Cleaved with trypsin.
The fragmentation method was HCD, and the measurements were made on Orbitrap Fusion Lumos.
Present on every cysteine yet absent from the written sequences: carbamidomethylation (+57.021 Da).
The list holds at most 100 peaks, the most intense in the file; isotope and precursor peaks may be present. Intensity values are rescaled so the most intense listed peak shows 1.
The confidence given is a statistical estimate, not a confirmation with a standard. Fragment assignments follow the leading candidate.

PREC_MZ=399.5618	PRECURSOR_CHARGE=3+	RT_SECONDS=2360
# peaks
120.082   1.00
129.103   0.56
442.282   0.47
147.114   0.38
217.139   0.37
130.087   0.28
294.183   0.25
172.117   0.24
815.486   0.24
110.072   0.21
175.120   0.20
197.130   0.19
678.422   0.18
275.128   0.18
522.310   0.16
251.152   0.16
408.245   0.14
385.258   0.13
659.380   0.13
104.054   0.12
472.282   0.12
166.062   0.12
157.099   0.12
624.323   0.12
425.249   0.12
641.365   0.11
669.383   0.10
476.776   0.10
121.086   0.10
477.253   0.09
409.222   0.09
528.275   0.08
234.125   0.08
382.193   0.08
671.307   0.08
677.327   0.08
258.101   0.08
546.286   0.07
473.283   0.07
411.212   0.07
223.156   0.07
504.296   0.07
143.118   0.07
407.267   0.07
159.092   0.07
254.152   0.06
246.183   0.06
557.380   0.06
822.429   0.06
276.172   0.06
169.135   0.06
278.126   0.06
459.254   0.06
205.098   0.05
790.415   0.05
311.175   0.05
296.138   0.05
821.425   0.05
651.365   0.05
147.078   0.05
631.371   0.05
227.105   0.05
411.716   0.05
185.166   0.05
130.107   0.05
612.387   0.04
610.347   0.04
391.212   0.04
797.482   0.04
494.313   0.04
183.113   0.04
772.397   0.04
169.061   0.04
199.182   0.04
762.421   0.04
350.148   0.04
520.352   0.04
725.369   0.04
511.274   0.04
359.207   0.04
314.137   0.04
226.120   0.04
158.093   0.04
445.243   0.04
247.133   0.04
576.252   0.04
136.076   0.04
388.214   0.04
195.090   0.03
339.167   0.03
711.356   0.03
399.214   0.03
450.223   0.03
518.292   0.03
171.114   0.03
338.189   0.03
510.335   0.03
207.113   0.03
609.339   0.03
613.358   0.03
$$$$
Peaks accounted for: 147.114 = y1+, 294.183 = y2+, 407.267 = y3+, 520.352 = y4+, 678.422 = y6+, 815.486 = y7+, 408.245 = y7++, 476.776 = y8++, 382.193 = b3+, 677.327 = b6+, 339.167 = b6++, 790.415 = b7+, 129.103 = y1-H2O+, 130.087 = y1-NH3+, 276.172 = y2-H2O+, 797.482 = y7-H2O+, 772.397 = b7-H2O+, 217.139 = a2+, 278.126 = int. HGT-H2O, 296.138 = int. HGT, 388.214 = int. IHH, 409.222 = int. HGTL, 104.054 = immonium M, 110.072 = immonium H, 120.082 = immonium F, 121.086 = immonium F iso1, 130.107 = y1-H2O+ iso1
Best match: MIHHGTLLFK
Conf.: 99%
Modifications: none
Precursor error: +8.3 ppm
Intensity explained: 46%
Backbone bonds with an ion: 7 of 9
Precursor neutral mass: 1195.664 Da